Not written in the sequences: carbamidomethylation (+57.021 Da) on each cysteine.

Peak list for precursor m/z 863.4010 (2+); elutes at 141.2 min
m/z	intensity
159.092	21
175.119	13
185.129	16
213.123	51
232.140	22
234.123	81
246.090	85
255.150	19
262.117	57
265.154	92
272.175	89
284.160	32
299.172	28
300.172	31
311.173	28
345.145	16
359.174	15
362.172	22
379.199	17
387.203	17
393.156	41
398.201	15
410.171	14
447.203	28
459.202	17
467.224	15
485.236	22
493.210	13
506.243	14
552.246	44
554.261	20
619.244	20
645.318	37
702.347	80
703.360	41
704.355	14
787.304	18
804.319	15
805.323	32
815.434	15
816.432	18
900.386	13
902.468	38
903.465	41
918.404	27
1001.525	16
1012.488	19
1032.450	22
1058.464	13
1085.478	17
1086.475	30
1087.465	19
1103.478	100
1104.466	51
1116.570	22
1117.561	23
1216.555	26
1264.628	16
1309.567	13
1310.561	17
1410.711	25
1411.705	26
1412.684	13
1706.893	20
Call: WLSEECINAIMNFV
Probability correct: 99%
Mods: only the fixed ones
Precursor mass error: -1.6 ppm
Backbone bonds with an ion: 9 of 13
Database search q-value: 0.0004
Neutral mass: 1724.787 Da
Termini: one end was not made by the enzyme
Stretches of unproven order: W1-L2, E4-C6, F13-V14
Peak assignments:
  1103.478 b9
  265.154 y2
  272.175 a2
  805.323 b6
  300.172 b2
  1086.475 b9-NH3
  299.172 internal-INA
  918.404 b7
  1216.555 b10
  1032.450 b8
  362.172 y3-NH3
  159.092 immonium W
  787.304 b6-H2O
  1085.478 b9-H2O
  387.203 b3
  379.199 y3
  459.202 internal-CINA
  359.174 internal-IMN
  506.243 internal-IMNF
  900.386 b7-H2O
  493.210 y4-NH3

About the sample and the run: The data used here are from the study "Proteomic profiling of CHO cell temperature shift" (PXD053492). Species sampled: Cricetulus griseus. Sample details: strain: CHO-K1 (monoclonal antibody producing); material: cells; medium: SFM-II; treatment: temperature shift to 31 °C. Peptides were produced with trypsin as the protease. Mass spectrometer: Orbitrap Eclipse. Fragmentation method: HCD.